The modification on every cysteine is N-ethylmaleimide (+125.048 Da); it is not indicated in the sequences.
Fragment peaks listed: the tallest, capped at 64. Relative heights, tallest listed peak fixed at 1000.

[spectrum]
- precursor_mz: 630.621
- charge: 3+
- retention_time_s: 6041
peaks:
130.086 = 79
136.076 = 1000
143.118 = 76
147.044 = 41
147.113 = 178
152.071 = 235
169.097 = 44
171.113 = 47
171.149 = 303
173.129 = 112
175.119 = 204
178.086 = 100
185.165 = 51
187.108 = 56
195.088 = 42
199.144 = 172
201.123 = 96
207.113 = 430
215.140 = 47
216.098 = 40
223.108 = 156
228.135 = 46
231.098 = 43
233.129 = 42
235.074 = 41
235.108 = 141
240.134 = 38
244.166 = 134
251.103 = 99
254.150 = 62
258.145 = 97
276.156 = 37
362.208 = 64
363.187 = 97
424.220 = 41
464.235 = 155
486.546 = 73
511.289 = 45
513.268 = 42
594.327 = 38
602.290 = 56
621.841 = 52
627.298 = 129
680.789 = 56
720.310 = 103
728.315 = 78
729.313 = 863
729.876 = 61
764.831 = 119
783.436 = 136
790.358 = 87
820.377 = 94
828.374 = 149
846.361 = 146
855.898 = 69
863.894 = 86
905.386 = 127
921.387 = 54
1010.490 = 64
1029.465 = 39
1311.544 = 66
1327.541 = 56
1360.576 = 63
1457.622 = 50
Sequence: VVYAPSDEW[+31.9898]YDETKR (0.35)
Precursor neutral mass: 1888.841 Da
Marked peaks:
m/z 136.076: Imm-Y
m/z 729.313: y11++
m/z 207.113: internal-YA-CO
m/z 171.149: a2+
m/z 175.119: y1+
m/z 199.144: b2+
m/z 846.361: y13++
m/z 235.108: internal-YA
m/z 764.831: y12++
m/z 720.310: y11-H2O++
m/z 362.208: b3+
m/z 1360.576: y10+
m/z 680.789: y10++
m/z 1457.622: y11+
m/z 169.097: internal-AP
m/z 231.098: internal-ET
m/z 1029.465: y7+

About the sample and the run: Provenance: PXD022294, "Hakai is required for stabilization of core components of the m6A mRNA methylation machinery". Organism(s): Drosophila melanogaster. Conditions of this sample: strain: S2R+; material: cells; genotype: control knockdown (lacZ dsRNA). The digest was prepared with trypsin. Instrument: Q Exactive Plus, HCD.